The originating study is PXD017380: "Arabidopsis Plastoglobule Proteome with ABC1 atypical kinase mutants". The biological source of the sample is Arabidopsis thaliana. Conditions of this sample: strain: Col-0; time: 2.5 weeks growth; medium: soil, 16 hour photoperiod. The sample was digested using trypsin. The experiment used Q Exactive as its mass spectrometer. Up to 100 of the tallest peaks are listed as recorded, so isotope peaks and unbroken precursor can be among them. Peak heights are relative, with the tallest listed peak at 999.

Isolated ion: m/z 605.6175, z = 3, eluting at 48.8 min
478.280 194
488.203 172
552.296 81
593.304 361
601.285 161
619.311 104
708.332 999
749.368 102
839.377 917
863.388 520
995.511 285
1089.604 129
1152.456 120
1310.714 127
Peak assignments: y3 +W[+3.9949]LR = 478.28, y4 +D = 593.30, y5 +D = 708.33, y6 +M = 839.38, b4 = 488.20, b5 +L = 601.29, b7 +FD = 863.39
Peptide candidates:
  DEKDLFDIMDDW[+3.9949]LR | 85%
  other | 15%
Modifications: oxidation to kynurenine on W12 | Formula: C79H119N19O28S | Calculated mass: 1813.8193 Da | Precursor mass error: +6.3 ppm | Intensity explained: 78% | Backbone bonds with an ion: 7 of 13 | Protein's organism: Arabidopsis thaliana | Measured neutral mass: 1813.831 Da | Residues whose order the peaks leave open: D1-D4, F6-D7, W12-R14